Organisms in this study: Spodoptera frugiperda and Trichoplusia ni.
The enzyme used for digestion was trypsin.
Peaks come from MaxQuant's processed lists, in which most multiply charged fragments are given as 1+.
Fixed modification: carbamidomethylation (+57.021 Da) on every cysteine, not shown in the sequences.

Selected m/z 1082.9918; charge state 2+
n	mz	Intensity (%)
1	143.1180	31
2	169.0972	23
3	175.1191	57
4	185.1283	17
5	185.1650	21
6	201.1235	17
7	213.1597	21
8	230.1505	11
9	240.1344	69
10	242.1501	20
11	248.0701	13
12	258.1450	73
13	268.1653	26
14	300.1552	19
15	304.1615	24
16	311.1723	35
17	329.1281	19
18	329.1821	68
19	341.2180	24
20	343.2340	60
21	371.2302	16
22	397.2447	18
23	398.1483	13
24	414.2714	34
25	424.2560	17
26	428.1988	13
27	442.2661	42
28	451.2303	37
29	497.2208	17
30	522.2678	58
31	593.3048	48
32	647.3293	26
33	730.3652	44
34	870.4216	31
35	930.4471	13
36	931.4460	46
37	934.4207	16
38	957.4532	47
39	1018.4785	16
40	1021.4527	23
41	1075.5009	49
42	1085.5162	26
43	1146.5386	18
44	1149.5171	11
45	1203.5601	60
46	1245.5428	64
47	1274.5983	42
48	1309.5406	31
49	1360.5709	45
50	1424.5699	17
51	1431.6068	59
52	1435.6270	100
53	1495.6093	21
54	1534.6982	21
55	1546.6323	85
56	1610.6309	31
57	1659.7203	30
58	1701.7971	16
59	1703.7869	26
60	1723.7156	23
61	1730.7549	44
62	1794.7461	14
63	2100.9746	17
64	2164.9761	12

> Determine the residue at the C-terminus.
R, arginine.

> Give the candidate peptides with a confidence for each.
LSGIALDADCQSGM[+15.9949]HAAFER
Confidence: 0.99

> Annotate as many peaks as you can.
175.1191 -> y1 | 304.1615 -> y2 | 451.2303 -> y3 | 522.2678 -> y4 | 593.3048 -> y5 | 730.3652 -> y6 | 934.4207 -> y8 | 1021.4527 -> y9 | 1149.5171 -> y10 | 1309.5406 -> y11 | 1424.5699 -> y12 | 1495.6093 -> y13 | 1610.6309 -> y14 | 1723.7156 -> y15 | 1794.7461 -> y16 | 201.1235 -> b2 | 258.1450 -> b3 | 371.2302 -> b4 | 442.2661 -> b5 | 1435.6270 -> b14 | 870.4216 -> y8-CH4SO | 957.4532 -> y9-CH4SO | 1085.5162 -> y10-CH4SO | 1245.5428 -> y11-CH4SO | 1360.5709 -> y12-CH4SO | 1431.6068 -> y13-CH4SO | 1546.6323 -> y14-CH4SO | 1659.7203 -> y15-CH4SO | 1730.7549 -> y16-CH4SO | 240.1344 -> b3-H2O | 424.2560 -> b5-H2O | 230.1505 -> a3 | 343.2340 -> a4 | 414.2714 -> a5 | 2164.9761 -> prec | 242.1501 -> int(GIA) | 300.1552 -> int(ALD) | 329.1821 -> int(SGIA)

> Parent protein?
SFRICE_001399 (SFRICE_001399, A0A2H1V4X7, Spodoptera frugiperda), residues 393 to 412 (other genes whose proteins hold it: 1).